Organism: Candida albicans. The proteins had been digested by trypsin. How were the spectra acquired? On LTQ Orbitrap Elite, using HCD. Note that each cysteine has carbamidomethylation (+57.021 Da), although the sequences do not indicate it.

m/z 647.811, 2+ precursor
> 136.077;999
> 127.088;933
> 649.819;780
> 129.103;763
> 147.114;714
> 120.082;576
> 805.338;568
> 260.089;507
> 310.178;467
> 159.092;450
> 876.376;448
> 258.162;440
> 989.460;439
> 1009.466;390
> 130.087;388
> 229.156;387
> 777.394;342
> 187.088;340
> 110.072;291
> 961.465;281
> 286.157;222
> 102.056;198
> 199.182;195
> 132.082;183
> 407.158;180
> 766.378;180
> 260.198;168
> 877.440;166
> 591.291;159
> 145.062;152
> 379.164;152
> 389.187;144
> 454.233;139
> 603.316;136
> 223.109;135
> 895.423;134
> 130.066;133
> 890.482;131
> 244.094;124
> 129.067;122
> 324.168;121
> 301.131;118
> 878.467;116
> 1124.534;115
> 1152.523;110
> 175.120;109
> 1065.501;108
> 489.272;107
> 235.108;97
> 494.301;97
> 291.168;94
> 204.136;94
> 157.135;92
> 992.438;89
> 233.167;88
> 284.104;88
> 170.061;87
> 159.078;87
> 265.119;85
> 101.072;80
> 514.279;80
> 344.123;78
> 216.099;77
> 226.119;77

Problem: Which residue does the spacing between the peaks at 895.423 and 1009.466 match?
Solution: Gap: 114.043 | Match: asparagine (N) | Residue mass: 114.043

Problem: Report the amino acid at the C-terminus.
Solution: Lysine [K].

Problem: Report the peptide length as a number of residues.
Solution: A total of 10 residues.

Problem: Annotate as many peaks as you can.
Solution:
102.056: E immonium
129.103: y1-H2O
130.087: y1-NH3
136.077: Y immonium
147.114: y1
159.092: W immonium
258.162: a2
260.198: y2
286.157: b2
344.123: internal-NND
407.158: internal-NEY
489.272: y4
603.316: y5
766.378: y6
895.423: y7
992.438: y8-NH3
1009.466: y8

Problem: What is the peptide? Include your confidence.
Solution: VWNEYNNDLK (99%)

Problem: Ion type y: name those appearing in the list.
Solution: y1, y2, y4, y5, y6, y7 and y8.

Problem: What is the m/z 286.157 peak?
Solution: m/z 286.157 is identified as b2, representing the first 2 residues (VW), charge 1+.

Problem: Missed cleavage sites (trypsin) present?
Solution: There are none.